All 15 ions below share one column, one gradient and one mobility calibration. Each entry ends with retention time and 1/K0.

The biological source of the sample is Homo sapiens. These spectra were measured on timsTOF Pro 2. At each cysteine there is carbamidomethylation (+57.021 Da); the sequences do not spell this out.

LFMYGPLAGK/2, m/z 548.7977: 71.6 min, 1/K0 0.904
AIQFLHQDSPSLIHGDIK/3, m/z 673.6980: 63.6 min, 1/K0 0.991
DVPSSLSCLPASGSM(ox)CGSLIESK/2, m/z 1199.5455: 73.5 min, 1/K0 1.279
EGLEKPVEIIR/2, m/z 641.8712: 53.7 min, 1/K0 0.981
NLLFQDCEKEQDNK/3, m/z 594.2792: 47.2 min, 1/K0 0.858
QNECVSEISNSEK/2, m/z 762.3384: 34.8 min, 1/K0 1.024
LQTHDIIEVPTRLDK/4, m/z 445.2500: 59.2 min, 1/K0 0.825
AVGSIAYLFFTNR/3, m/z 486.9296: 90.4 min, 1/K0 0.845
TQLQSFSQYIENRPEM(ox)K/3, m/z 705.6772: 61.8 min, 1/K0 0.975
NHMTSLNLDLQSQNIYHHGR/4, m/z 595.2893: 55.1 min, 1/K0 0.887
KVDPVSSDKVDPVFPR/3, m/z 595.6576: 53.6 min, 1/K0 0.920
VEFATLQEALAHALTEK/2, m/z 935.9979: 92.8 min, 1/K0 1.239
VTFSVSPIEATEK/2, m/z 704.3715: 65.2 min, 1/K0 1.005
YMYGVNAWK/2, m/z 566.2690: 59.1 min, 1/K0 0.917
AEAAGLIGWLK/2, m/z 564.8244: 80.4 min, 1/K0 0.914